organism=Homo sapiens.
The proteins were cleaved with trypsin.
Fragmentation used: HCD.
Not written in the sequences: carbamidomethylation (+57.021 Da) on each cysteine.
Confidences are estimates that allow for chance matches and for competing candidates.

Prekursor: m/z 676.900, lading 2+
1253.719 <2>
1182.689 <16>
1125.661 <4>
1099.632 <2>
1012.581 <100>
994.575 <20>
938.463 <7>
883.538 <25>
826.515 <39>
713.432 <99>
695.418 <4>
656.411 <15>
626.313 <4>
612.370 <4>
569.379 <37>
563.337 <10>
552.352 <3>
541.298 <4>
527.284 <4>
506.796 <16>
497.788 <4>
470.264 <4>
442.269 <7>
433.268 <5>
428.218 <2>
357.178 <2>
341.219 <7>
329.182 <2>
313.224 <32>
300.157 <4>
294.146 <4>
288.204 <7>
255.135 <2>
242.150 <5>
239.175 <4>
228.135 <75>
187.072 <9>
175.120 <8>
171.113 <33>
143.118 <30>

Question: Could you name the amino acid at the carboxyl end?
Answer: That is arginine (R).

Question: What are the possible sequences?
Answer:
1. VAGLQ(deam)GLGSPALIR (99%)

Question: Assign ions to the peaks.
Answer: 143.118 = a(2) | 171.113 = b(2) | 175.120 = y(1) | 187.072 = internal Q(deam)G | 228.135 = b(3) | 242.150 = internal AGL | 288.204 = y(2) | 300.157 = internal GLQ(deam) | 313.224 = a(4) | 341.219 = b(4) | 357.178 = internal GLQ(deam)G | 433.268 = y(9)-H2O++ | 442.269 = y(9)++ | 470.264 = b(5) | 497.788 = y(10)-H2O++ | 506.796 = y(10)++ | 527.284 = b(6) | 552.352 = y(5)-NH3 | 563.337 = y(11)++ | 569.379 = y(5) | 656.411 = y(6) | 695.418 = y(7)-H2O | 713.432 = y(7) | 826.515 = y(8) | 883.538 = y(9) | 994.575 = y(10)-H2O | 1012.581 = y(10) | 1125.661 = y(11) | 1182.689 = y(12) | 1253.719 = y(13)

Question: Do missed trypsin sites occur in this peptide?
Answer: None.

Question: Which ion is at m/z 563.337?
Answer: Peak m/z 563.337 -> y(11)++: the last 11 residues (LQGLGSPALIR), charge 2+.

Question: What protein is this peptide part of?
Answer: Protein DDI1 homolog 1 (DDI1, Q8WTU0), residues 134 to 147.

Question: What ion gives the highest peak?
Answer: Peak at m/z 1012.581, assigned y(10): the last 10 residues (QGLGSPALIR), charge 1+.